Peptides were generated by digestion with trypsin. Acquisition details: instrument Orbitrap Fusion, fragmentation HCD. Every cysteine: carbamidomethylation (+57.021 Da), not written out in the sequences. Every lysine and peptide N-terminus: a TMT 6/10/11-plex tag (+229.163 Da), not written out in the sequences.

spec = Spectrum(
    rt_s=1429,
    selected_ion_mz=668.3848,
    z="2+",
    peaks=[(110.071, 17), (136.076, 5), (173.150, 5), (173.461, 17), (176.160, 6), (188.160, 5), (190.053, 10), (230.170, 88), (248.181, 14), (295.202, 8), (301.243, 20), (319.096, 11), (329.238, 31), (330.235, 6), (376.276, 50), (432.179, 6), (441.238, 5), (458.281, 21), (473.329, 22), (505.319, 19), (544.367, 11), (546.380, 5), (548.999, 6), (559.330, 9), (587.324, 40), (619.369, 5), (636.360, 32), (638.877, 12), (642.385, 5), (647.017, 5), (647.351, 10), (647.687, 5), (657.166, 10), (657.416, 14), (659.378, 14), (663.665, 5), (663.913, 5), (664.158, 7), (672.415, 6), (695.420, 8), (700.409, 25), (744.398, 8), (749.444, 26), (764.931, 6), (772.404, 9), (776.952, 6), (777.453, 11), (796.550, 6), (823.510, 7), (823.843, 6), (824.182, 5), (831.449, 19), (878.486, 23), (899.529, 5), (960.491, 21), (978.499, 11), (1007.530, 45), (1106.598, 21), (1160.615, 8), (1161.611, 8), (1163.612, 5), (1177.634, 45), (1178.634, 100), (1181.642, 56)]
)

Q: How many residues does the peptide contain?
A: It contains 7 residues.

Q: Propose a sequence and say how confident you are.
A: VEEIMEK
Estimated probability: 0.99

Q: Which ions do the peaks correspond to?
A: 376.276 (y1); 505.319 (y2); 636.360 (y3); 749.444 (y4); 878.486 (y5); 1007.530 (y6); 329.238 (b1); 458.281 (b2); 587.324 (b3); 700.409 (b4); 831.449 (b5); 960.491 (b6); 301.243 (a1); 559.330 (a3); 672.415 (a4); 659.378 (prec-H2O²⁺); 230.170 (intact tag)